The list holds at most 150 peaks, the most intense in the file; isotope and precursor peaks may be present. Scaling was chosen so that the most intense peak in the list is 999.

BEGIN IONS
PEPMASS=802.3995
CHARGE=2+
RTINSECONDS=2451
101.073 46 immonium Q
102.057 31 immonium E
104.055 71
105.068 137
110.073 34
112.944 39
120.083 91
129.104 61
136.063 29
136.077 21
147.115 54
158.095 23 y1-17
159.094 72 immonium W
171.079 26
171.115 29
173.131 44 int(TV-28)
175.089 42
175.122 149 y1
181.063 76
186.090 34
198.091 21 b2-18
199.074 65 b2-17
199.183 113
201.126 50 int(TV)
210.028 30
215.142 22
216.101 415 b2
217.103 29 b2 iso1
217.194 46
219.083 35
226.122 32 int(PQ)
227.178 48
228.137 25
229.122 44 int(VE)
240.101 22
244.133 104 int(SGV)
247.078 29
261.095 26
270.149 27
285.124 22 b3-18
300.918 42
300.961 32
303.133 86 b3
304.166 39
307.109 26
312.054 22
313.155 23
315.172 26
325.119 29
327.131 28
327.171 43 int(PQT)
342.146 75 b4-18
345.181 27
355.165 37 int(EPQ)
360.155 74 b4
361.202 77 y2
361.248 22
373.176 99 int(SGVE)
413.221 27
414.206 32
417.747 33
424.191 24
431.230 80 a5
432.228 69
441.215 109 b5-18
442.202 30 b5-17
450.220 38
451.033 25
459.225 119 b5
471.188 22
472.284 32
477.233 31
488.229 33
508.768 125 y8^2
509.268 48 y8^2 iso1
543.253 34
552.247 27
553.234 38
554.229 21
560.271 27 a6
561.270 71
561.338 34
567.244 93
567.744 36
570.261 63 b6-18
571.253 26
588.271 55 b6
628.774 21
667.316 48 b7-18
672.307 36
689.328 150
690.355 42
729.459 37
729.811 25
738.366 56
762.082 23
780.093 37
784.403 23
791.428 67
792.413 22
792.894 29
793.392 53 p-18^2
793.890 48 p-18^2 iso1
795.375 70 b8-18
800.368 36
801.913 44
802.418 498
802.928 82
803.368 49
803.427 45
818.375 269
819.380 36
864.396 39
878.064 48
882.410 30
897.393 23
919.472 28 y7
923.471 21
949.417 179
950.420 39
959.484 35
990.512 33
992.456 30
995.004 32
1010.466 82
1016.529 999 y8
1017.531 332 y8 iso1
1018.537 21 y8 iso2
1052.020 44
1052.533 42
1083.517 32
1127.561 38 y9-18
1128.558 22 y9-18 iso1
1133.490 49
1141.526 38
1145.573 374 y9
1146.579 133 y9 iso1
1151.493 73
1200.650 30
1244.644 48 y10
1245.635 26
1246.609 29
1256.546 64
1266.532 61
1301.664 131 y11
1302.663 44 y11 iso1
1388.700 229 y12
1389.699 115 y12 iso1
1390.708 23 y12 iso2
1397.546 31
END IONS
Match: SQSGVEPQTETVWR
Estimated confidence: near certain
Formula: C68H106N20O25
Calculated monoisotopic mass: 1602.7638 Da
Explained intensity: 50%
Bonds covered: 8 of 13
Specificity: one end was not made by the enzyme
Order taken from the database: S1-Q2, Q8-V12

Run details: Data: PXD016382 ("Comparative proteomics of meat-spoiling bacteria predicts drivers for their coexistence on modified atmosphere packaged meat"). Conditions of this sample: material: bacterial cells; medium: meat simulation medium; time: exponential growth phase. The protein sample was treated with trypsin for digestion. Instrument: Q Exactive HF-X (fragmentation by HCD).